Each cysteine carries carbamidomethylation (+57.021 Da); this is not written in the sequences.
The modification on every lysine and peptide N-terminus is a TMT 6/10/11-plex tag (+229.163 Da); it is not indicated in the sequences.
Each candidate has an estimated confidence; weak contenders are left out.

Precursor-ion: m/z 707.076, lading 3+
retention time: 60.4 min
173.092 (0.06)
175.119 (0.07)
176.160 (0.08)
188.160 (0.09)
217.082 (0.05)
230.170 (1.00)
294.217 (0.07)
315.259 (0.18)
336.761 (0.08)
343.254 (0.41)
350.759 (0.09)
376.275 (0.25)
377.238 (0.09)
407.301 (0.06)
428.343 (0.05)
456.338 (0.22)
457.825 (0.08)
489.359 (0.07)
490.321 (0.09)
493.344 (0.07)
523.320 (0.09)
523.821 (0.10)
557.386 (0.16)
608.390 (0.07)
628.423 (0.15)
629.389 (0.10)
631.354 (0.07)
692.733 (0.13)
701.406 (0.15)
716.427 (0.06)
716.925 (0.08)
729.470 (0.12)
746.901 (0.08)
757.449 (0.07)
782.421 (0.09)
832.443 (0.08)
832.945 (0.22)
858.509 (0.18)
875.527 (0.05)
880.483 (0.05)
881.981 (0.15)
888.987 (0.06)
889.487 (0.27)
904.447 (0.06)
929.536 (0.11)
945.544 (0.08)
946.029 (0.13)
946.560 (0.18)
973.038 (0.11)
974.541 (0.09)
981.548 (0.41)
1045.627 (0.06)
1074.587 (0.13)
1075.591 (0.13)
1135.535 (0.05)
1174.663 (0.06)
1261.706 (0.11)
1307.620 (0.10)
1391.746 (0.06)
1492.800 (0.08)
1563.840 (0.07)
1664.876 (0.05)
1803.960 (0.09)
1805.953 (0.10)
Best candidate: LLTATESEVATQNRK
Certainty: confident
PTMs: only the fixed ones; Formula: C85[13C]8H161N23[15N]2O30; Calculated monoisotopic mass: 2118.2050 Da; Explained intensity: 55%; Cleavages seen: 11 of 14; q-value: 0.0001; Taxon: Drosophila melanogaster; Order not shown by the fragments: T11-R14
Annotation: 230.170 (whole tag); 315.259 (a1); 343.254 (b1); 376.275 (y1); 428.343 (a2); 456.338 (b2); 523.320 (y7 2+); 523.821 (y7 2+ 13C); 557.386 (b3); 628.423 (b4); 629.389 (y3-NH3); 631.354 (y9 2+); 701.406 (parent-NH3 3+); 729.470 (b5); 757.449 (y4-NH3); 832.443 (y13 2+); 858.509 (b6); 875.527 (y5); 888.987 (y14 2+); 929.536 (y6-NH3); 945.544 (b7); 946.560 (y6); 1045.627 (y7); 1074.587 (b8); 1075.591 (b8 13C); 1174.663 (y8); 1261.706 (y9)

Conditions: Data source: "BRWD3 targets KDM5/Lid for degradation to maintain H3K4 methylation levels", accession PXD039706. Organism of origin: Drosophila melanogaster. The sample: material: embryos; time: 18-24 h after egg laying; extract: anti-HA immunoprecipitation; mixed conditions: BRWD3-HA IP and Oregon-R control IP, 3 replicates each. The protease here was trypsin. How were the spectra acquired? On Orbitrap Fusion, using HCD.